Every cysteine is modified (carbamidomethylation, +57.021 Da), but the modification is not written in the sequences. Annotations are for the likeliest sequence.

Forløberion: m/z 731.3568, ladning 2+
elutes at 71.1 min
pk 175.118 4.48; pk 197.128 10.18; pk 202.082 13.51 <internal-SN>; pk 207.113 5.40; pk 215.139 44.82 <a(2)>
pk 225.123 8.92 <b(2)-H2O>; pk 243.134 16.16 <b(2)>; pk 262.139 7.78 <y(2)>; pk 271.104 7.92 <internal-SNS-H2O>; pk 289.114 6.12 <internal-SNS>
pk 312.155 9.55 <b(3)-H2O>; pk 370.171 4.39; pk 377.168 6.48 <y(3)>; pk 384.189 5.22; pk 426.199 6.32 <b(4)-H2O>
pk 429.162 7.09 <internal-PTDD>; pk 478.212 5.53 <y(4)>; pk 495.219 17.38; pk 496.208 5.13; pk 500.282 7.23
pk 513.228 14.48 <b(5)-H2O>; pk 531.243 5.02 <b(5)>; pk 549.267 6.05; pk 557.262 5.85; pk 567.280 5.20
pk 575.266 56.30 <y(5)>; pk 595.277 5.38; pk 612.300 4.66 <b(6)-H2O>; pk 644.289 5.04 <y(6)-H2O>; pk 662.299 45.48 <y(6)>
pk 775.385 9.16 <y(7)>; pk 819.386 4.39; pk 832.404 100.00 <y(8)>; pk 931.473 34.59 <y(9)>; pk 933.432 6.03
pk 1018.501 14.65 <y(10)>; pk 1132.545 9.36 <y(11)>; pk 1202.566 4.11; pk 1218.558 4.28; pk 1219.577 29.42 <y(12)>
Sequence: ELSNSVGLSPTDDK (confidence 0.99)
Mods: none | Monoisotopic mass: 1460.6995 Da | Mass error: -0.3 ppm | Explained intensity: 82% | Backbone bonds with an ion: 11 of 13 | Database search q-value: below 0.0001 | Source protein: Endoribonuclease YicC-like N-terminal domain-containing protein (aq_770, O66969) | Location: 90-103

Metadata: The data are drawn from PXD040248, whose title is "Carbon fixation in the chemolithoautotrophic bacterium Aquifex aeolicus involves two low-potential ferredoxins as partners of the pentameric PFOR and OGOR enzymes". Derived from Aquifex aeolicus. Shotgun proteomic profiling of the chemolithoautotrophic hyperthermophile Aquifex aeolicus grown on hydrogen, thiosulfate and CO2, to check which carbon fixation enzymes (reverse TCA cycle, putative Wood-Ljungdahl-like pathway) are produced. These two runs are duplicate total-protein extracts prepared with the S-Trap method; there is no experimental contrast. Recorded for this sample: strain: VF5; material: cells; medium: SME mineral medium with thiosulfate under H2/CO2; time: late exponential phase; extract: total protein extract (5% SDS), S-Trap digestion. For digestion, trypsin was used. Mass spectrometer: Q Exactive. Fragmentation method: HCD.